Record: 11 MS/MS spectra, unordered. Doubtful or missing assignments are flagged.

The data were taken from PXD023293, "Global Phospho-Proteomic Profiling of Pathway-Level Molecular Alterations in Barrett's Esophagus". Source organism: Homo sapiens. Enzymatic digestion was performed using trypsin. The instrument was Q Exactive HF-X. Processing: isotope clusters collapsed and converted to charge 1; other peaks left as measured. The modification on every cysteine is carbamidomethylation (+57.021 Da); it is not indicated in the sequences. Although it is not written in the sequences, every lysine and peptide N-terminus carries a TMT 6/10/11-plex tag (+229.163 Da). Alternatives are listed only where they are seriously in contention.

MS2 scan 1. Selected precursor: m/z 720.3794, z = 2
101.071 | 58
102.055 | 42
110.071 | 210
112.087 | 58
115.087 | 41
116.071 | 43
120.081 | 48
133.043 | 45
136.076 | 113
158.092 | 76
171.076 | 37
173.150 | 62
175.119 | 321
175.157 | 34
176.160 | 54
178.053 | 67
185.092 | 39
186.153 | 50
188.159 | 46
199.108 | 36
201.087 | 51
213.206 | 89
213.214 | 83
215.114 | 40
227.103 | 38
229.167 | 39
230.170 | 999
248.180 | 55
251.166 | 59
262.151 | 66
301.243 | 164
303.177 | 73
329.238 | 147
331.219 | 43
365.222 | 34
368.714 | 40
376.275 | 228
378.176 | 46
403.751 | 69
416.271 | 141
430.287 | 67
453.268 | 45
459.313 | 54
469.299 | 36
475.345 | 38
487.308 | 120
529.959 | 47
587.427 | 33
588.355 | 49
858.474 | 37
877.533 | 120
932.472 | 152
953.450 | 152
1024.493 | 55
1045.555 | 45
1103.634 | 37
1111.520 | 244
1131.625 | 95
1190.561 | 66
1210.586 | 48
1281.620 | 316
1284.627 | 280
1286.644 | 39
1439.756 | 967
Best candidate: VSAPTCSIYGR
P(correct): 99%
Modifications: only the fixed ones | Mass error: +0.1 ppm
Fragment ions: 230.170 tag ion, 1439.756 precursor, 175.119 y1, 1111.520 y10, 301.243 a1, 932.472 b7, 953.450 y8, 329.238 b1, 416.271 b2, 487.308 b3, 136.076 imm Y, 158.092 y1-NH3, 112.087 imm R-NH3, 1024.493 y9, 459.313 a3, 378.176 y6++, 133.043 imm C(cam), 1045.555 b8, 215.114 y2-NH3, 469.299 b3-H2O

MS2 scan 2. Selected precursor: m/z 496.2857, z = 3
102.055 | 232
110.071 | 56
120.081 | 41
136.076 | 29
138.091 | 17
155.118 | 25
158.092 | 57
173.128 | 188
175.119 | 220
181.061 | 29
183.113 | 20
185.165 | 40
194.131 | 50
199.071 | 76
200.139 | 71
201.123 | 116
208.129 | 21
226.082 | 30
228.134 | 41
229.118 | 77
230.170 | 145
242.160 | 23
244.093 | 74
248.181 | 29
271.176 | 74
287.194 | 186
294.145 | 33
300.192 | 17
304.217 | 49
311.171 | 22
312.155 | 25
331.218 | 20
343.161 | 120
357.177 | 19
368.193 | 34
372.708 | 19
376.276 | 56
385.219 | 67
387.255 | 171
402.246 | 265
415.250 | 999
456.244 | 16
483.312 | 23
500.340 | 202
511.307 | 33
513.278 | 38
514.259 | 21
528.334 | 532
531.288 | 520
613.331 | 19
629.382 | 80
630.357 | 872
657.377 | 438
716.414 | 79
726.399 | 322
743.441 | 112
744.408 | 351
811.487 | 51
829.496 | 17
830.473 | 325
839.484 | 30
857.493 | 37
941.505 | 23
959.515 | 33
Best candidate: GQLESIVENIR
P(correct): 99%
Modifications: only the fixed ones | Mass error: -0.1 ppm
Fragment ions: 415.250 b2, 630.357 y5, 528.334 b3, 531.288 y4, 657.377 b4, 744.408 b5, 830.473 y7, 726.399 b5-H2O, 402.246 y3, 102.055 imm E, 175.119 y1, 500.340 a3, 173.128 int. SI-CO, 287.194 b1, 387.255 a2, 230.170 tag ion, 343.161 int. VEN, 201.123 int. SI, 743.441 y6, 629.382 a4, 716.414 a5, 229.118 int. VE, 271.176 y2-NH3, 244.093 int. EN, 200.139 int. NI-CO, 385.219 y3-NH3, 158.092 y1-NH3, 228.134 int. NI, 513.278 y4-H2O, 857.493 b6, 959.515 y8, 511.307 b3-NH3, 226.082 int. EN-H2O, 839.484 b6-H2O, 941.505 y8-H2O, 514.259 y4-NH3, 183.113 int. SI-H2O, 357.177 int. ENI, 613.331 y5-NH3, 829.496 a6, 300.192 int. SIV, 456.244 int. IVEN

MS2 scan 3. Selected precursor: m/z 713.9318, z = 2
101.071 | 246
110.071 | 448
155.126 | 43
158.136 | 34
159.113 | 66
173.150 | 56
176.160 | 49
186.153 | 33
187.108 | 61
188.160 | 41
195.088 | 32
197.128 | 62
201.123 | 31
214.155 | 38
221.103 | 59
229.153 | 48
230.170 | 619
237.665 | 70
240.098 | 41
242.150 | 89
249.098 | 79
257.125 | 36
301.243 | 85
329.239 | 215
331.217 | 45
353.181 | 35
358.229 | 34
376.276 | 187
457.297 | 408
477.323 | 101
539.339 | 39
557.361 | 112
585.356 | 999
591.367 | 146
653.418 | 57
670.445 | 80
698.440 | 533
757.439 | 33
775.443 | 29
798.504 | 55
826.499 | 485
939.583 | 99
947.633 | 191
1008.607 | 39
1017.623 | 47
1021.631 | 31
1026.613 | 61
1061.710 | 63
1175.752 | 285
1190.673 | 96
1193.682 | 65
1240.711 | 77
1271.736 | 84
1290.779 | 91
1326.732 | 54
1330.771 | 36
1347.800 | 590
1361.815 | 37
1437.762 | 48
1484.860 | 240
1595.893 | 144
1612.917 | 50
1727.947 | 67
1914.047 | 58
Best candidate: TLTETIYK
P(correct): 70%
Fragment ions: 230.170 tag ion, 376.276 y1, 331.217 b1, 539.339 y2, 757.439 b5-H2O, 775.443 b5

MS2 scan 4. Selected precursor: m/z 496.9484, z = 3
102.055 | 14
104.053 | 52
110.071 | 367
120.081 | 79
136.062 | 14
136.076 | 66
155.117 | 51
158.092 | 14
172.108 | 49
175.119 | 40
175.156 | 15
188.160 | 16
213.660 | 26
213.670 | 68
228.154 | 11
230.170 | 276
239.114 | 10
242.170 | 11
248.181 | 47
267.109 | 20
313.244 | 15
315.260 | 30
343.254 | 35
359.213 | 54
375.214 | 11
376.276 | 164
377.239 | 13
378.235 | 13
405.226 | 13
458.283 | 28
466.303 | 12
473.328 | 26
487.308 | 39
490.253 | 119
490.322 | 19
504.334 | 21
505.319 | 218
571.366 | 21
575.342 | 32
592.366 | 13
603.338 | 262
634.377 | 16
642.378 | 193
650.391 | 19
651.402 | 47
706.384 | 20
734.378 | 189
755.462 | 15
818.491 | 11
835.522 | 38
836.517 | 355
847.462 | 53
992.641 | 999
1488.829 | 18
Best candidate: EMLMLHEK
P(correct): 99%
Modifications: only the fixed ones | Mass error: -0.8 ppm
Fragment ions: 110.071 imm H, 230.170 tag ion, 603.338 b3, 505.319 y2, 642.378 y3, 734.378 b4, 376.276 y1, 490.253 b2, 359.213 b1, 847.462 b5, 104.053 imm M, 487.308 y2-H2O, 575.342 a3, 706.384 a4, 267.109 int. HE, 1488.829 precursor, 755.462 y4, 102.055 imm E, 378.235 y4++, 239.114 int. HE-CO

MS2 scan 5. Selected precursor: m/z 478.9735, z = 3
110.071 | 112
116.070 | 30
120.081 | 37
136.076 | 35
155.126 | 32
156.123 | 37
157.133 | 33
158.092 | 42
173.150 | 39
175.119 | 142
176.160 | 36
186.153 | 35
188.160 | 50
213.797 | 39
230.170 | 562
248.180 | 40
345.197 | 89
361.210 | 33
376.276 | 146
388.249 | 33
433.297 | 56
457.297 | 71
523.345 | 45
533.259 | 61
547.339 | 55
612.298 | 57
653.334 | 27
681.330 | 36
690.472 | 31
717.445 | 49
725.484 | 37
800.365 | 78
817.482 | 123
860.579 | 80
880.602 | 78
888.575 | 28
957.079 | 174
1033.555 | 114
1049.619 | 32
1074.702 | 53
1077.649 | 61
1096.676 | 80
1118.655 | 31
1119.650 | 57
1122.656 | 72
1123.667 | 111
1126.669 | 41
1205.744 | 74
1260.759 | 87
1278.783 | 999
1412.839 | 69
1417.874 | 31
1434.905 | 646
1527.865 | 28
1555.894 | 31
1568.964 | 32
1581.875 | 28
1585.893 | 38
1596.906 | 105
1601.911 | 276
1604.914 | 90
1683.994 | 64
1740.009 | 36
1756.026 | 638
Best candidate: MKGLNGK
P(correct): 90%
Modifications: only the fixed ones | Mass error: -0.7 ppm
Fragment ions: 1434.905 precursor, 230.170 tag ion, 376.276 y1, 860.579 a4, 433.297 y2, 547.339 y3, 1074.702 y6, 717.445 y5, 388.249 b3++, 361.210 b1, 690.472 a2, 888.575 b4

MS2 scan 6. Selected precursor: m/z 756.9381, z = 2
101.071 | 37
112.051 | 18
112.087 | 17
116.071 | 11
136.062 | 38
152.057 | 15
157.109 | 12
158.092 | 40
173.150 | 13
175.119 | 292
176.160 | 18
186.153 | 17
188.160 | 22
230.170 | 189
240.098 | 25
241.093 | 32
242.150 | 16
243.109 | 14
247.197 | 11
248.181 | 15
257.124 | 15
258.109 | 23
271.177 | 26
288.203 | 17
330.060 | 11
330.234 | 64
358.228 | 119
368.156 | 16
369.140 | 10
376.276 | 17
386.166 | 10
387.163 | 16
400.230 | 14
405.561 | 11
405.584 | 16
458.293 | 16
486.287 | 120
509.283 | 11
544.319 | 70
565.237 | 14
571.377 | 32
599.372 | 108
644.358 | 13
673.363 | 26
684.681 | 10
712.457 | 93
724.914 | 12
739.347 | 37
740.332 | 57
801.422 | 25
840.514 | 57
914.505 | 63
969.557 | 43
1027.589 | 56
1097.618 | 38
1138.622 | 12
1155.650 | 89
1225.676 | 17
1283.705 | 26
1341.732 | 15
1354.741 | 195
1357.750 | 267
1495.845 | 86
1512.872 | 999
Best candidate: QQLLQEQQLR
P(correct): 99%
Modifications: only the fixed ones | Mass error: -0.4 ppm
Fragment ions: 1512.872 precursor, 175.119 y1, 230.170 tag ion, 486.287 b2, 358.228 b1, 599.372 b3, 712.457 b4, 1155.650 y9, 544.319 y4, 330.234 a1, 914.505 y7, 840.514 b5, 1027.589 y8, 969.557 b6, 158.092 y1-NH3, 1097.618 b7, 101.071 imm Q, 571.377 a3, 271.177 y2-NH3, 673.363 y5, 801.422 y6, 112.087 imm R-NH3, 1225.676 b8, 288.203 y2, 458.293 a2, 368.156 int. QEQ-H2O, 157.109 y1-H2O, 1138.622 y9-NH3, 386.166 int. QEQ

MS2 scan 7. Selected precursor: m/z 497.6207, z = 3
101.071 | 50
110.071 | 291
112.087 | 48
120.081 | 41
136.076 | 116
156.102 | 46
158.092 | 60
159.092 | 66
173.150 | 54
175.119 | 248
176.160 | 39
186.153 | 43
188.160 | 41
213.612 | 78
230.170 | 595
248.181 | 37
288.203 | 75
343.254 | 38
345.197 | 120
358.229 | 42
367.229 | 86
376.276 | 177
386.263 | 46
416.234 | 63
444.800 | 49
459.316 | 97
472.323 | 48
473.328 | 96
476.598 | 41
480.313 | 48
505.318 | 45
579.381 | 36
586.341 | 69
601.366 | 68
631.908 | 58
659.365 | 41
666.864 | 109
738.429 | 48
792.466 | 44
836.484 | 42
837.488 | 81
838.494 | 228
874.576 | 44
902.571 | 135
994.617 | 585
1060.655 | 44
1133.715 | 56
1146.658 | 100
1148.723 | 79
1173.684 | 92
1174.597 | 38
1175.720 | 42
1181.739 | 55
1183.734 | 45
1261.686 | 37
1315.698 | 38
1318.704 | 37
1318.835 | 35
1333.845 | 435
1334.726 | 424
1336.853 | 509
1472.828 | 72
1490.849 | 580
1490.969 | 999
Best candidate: DISKWNNR
P(correct): 90%
Modifications: only the fixed ones | Mass error: -0.3 ppm
Fragment ions: 230.170 tag ion, 1490.849 precursor, 175.119 y1, 902.571 b4, 345.197 b1, 1146.658 y7, 159.092 imm W, 158.092 y1-NH3, 112.087 imm R-NH3, 874.576 a4

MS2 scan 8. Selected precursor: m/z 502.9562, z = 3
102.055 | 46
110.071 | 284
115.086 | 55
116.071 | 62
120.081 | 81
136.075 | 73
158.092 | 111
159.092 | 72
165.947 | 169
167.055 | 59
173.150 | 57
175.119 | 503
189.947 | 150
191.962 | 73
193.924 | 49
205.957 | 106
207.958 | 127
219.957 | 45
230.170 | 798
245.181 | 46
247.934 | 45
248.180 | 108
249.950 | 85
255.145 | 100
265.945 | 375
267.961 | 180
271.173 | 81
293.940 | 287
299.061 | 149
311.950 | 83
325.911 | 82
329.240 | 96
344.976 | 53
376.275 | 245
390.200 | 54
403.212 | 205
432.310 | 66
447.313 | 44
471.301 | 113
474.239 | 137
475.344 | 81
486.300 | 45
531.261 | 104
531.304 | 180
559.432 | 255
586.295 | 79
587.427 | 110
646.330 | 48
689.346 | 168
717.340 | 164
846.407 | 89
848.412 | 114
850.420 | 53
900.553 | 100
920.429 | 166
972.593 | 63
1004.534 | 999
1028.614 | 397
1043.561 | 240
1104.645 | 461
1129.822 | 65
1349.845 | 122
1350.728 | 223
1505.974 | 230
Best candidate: KPAFSDMPR
P(correct): 80%
Fragment ions: 230.170 tag ion, 175.119 y1, 1104.645 b6, 559.432 a1, 403.212 y3, 920.429 y8, 158.092 y1-NH3, 587.427 b1, 255.145 y2-NH3, 120.081 imm F, 972.593 b5-NH3

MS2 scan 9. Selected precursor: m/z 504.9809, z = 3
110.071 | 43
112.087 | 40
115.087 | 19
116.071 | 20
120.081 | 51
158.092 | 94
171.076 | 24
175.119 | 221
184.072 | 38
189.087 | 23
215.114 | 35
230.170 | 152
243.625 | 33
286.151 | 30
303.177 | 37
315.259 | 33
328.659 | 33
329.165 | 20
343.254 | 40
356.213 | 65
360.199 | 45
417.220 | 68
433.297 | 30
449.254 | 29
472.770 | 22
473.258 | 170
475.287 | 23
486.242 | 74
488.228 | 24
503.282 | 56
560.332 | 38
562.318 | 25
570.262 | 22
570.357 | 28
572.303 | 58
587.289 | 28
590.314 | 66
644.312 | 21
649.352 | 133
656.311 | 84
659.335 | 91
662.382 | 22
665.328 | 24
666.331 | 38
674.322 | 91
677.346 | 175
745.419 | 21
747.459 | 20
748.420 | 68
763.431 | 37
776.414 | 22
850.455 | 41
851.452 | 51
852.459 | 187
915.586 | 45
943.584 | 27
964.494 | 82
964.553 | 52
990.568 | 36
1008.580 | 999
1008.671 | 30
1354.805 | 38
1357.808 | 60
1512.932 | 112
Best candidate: KCPVHGK
P(correct): 90%
Modifications: only the fixed ones | Mass error: -0.4 ppm
Fragment ions: 230.170 tag ion, 1512.932 precursor, 915.586 a4, 110.071 imm H, 560.332 b6-H2O++, 433.297 y2, 570.357 y3, 943.584 b4, 747.459 b2

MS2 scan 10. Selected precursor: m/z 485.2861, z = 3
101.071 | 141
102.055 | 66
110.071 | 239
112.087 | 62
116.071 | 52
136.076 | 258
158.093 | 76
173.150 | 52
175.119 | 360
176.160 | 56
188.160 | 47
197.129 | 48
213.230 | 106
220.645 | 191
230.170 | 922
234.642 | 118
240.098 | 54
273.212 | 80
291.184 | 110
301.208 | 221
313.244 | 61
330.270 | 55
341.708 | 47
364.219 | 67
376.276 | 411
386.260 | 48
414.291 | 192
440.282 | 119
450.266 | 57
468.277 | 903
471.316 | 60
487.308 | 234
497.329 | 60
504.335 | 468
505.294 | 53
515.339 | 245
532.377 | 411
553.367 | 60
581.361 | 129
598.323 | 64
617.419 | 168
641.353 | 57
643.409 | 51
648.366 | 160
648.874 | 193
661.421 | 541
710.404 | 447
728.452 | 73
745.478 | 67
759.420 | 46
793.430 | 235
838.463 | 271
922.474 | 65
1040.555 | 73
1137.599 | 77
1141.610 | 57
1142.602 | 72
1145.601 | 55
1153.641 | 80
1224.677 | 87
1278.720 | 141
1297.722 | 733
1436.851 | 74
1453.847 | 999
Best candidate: ALTYDEKR
P(correct): 99%
Modifications: only the fixed ones | Mass error: +1.5 ppm
Fragment ions: 1453.847 precursor, 230.170 tag ion, 661.421 y3, 532.377 y2, 175.119 y1, 136.076 imm Y, 515.339 b3, 793.430 b5, 301.208 b1, 414.291 b2, 273.212 a1, 1153.641 y7, 158.093 y1-NH3, 1040.555 y6, 102.055 imm E, 922.474 b6, 112.087 imm R-NH3, 497.329 b3-H2O, 643.409 y3-H2O, 759.420 y4-NH3

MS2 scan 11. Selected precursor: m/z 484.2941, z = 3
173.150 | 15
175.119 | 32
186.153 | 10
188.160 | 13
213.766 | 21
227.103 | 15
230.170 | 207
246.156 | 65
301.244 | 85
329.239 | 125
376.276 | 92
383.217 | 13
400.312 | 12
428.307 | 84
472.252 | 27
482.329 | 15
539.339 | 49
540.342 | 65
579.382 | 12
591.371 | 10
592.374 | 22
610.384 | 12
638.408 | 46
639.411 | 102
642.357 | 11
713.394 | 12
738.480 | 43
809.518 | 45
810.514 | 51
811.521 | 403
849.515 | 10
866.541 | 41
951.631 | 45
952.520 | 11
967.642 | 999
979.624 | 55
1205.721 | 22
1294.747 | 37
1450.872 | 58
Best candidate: LRPAAAGLPEAR
P(correct): 90%
Modifications: only the fixed ones | Mass error: -1.0 ppm
Fragment ions: 230.170 tag ion, 246.156 y2, 1450.872 precursor, 979.624 b8, 951.631 a8, 809.518 b6, 738.480 b5, 866.541 b7, 175.119 y1, 472.252 y4, 1205.721 b10, 482.329 b2-NH3, 713.394 y7, 579.382 b3-NH3, 642.357 y6, 952.520 y10, 849.515 b7-NH3